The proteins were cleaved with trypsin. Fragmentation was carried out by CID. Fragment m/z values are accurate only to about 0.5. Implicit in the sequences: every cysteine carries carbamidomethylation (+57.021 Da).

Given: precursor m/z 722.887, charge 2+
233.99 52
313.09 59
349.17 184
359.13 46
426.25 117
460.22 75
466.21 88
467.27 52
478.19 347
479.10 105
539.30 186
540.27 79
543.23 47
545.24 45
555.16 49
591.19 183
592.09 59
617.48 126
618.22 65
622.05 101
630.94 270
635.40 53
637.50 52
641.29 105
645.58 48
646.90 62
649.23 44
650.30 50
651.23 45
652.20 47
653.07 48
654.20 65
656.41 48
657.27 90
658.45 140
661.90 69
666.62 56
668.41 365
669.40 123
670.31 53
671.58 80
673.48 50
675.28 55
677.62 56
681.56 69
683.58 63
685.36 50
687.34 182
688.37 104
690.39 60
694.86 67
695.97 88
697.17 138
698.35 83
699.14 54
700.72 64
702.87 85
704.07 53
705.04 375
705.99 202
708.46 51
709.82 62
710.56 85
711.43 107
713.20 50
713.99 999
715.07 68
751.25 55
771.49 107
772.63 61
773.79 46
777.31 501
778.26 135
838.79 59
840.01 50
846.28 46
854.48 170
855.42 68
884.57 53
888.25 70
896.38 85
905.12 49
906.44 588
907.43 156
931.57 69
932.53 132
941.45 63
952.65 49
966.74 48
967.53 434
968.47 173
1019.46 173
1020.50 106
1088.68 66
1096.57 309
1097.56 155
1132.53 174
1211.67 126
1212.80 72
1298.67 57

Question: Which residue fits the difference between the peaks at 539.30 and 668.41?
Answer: With a residue mass of 129.04, glutamate (E) matches the gap of 129.11.

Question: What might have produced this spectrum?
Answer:
#1 ALQLLEWLEDSK (99%)

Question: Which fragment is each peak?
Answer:
| m/z | ion |
|---|---|
| 233.99 | y2 |
| 313.09 | b3 |
| 349.17 | y3 |
| 426.25 | b4 |
| 460.22 | y4-H2O |
| 478.19 | y4 |
| 479.10 | y4+i |
| 539.30 | b5 |
| 540.27 | b5+i |
| 591.19 | y5 |
| 592.09 | y5+i |
| 630.94 | y10(2+) |
| 650.30 | b6-H2O |
| 668.41 | b6 |
| 669.40 | b6+i |
| 687.34 | y11(2+) |
| 713.99 | precursor-H2O(2+) |
| 777.31 | y6 |
| 778.26 | y6+i |
| 854.48 | b7 |
| 855.42 | b7+i |
| 906.44 | y7 |
| 907.43 | y7+i |
| 967.53 | b8 |
| 968.47 | b8+i |
| 1019.46 | y8 |
| 1020.50 | y8+i |
| 1096.57 | b9 |
| 1097.56 | b9+i |
| 1132.53 | y9 |
| 1211.67 | b10 |
| 1212.80 | b10+i |
| 1298.67 | b11 |

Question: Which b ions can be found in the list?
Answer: b3, b4, b5, b6, b7, b8, b9, b10 and b11.